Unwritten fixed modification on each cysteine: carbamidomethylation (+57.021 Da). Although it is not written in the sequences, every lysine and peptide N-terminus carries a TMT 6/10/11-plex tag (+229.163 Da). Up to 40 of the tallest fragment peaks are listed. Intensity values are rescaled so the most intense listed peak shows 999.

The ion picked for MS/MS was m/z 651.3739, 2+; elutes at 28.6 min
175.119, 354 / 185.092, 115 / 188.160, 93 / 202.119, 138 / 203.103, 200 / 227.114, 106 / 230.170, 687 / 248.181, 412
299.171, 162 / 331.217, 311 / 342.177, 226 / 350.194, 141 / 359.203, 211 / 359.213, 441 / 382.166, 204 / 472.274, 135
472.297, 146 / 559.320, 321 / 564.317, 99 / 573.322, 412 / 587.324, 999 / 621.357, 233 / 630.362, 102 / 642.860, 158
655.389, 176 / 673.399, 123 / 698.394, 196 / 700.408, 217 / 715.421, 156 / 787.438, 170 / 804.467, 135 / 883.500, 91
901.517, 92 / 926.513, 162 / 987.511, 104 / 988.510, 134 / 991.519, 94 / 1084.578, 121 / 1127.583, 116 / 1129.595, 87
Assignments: 175.119 (y1 +R) | 359.203 (y3 +PS) | 715.421 (y6 +LSR) | 359.213 (b1 +E) | 472.297 (b2 +I) | 587.324 (b3 +D) | 700.408 (b4 +L) | 787.438 (b5 +S) | 472.274 (b6++ +R) | 564.317 (b8++ +PS) | 342.177 (y3-NH3) | 698.394 (y6-NH3) | 926.513 (b6-NH3) | 331.217 (a1) | 642.860 (precursor-NH3++) | 185.092 (PS internal) | 230.170 (cleaved tag)
Assignment: EIDLSRPSR (99%)
PTMs: only the fixed ones | Formula: C52[13C]4H97N16[15N]O18 | Theoretical neutral mass: 1300.7302 Da | Precursor mass error: +2.3 ppm | Precursor neutral mass: 1300.733 Da | Order taken from the database: P7-S8

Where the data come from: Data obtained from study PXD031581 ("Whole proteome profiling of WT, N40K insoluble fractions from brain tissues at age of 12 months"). Sample organism: Mus musculus. Enzymatic digestion was performed using trypsin. Peptides were fragmented with HCD and the spectra were recorded on Q Exactive HF.